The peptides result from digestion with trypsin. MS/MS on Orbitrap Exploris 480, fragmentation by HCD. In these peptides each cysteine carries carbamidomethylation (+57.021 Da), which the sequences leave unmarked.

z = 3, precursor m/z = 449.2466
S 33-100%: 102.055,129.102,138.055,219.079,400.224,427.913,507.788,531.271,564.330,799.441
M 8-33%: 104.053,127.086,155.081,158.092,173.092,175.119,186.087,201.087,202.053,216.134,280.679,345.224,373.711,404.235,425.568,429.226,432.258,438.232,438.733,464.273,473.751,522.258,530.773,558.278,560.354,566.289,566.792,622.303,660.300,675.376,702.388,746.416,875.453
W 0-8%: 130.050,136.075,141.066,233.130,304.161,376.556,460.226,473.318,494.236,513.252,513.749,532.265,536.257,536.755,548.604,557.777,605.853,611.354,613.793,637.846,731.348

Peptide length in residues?
The peptide has 13 residues.

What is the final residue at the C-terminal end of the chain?
Residue: arginine (R).

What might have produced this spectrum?
1. AM(ox)ISKPGGDKIGR, confident

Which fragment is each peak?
{"175.12": "y1", "345.22": "y3", "473.32": "y4", "702.39": "y7", "799.44": "y8", "400.22": "y8^2", "464.27": "y9^2", "507.79": "y10^2", "564.33": "y11^2", "376.56": "y11^3", "637.85": "y12^2", "425.57": "y12^3", "219.08": "b2", "158.09": "y1-NH3", "155.08": "b2-CH4SO", "427.91": "prec-CH4SO^3", "104.05": "M immonium"}